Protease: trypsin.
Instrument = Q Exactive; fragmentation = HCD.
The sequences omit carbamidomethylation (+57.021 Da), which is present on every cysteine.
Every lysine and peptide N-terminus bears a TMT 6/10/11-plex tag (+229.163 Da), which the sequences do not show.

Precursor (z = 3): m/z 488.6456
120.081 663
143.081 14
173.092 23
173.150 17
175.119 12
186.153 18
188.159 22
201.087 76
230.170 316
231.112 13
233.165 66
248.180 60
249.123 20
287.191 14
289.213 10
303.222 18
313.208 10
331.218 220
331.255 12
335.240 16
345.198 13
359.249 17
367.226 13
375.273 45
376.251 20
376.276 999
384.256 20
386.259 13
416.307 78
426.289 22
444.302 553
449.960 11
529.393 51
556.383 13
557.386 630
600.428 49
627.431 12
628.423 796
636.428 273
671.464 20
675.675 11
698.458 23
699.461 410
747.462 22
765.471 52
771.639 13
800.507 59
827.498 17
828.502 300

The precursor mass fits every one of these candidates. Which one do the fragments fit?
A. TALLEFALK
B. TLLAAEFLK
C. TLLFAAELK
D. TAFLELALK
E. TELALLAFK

Option B: TLLAAEFLK. Counting the matched b and y ions gives 3 for A, 9 for B, 4 for C, 2 for D and 2 for E.

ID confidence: secure
Interpreted peaks: y1 376.276 | y3 636.428 | y4 765.471 | b1 331.218 | b2 444.302 | b3 557.386 | b4 628.423 | b5 699.461 | b6 828.502 | y1-NH3 359.249 | y4-H2O 747.462 | b2-H2O 426.289 | a1 303.222 | a2 416.307 | a3 529.393 | a4 600.428 | a5 671.464 | a6 800.507 | int AA 143.081 | int AE-CO 173.092 | int AE 201.087 | imm F 120.081 | cleaved tag 230.170